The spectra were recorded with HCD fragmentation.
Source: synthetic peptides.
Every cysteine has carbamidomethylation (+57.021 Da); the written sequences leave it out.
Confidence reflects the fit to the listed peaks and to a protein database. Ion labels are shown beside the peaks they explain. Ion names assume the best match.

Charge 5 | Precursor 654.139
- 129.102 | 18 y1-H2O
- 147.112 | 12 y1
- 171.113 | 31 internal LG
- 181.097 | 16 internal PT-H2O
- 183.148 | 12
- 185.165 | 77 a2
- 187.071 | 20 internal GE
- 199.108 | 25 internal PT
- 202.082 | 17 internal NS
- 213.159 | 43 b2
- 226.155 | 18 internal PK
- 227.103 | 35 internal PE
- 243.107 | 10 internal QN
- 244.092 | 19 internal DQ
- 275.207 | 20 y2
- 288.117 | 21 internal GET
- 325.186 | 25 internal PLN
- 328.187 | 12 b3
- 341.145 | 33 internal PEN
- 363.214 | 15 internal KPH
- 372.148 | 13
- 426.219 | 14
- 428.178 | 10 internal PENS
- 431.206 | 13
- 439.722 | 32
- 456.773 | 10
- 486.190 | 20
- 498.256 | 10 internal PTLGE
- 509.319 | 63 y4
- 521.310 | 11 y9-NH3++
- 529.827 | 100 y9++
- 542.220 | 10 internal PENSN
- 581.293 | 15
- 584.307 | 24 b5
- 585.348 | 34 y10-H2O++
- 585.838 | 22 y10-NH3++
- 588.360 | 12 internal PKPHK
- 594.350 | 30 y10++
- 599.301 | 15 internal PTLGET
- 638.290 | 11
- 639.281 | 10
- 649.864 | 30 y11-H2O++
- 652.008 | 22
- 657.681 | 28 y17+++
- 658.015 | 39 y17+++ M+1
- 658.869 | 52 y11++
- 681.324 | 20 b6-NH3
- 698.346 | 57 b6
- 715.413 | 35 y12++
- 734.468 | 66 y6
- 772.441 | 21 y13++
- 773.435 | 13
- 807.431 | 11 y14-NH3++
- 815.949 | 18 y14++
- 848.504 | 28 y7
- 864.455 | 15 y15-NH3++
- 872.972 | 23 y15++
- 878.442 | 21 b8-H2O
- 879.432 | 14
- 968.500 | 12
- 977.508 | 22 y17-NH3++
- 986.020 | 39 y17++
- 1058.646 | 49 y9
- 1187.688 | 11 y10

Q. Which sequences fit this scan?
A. LVDQQNPTLGETPENSNLEEPLNPKPHKK
Est. probability: 0.99
Alternative assignments: -

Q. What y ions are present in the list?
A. y1, y2, y4, y6, y7, y9, y10, y11, y12, y13, y14, y15 and y17.

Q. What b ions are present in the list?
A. b2, b3, b5 and b6.

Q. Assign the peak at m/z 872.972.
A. The annotation at m/z 872.972 is y15++, which stands for the last 15 residues (NSNLEEPLNPKPHKK), charge 2+.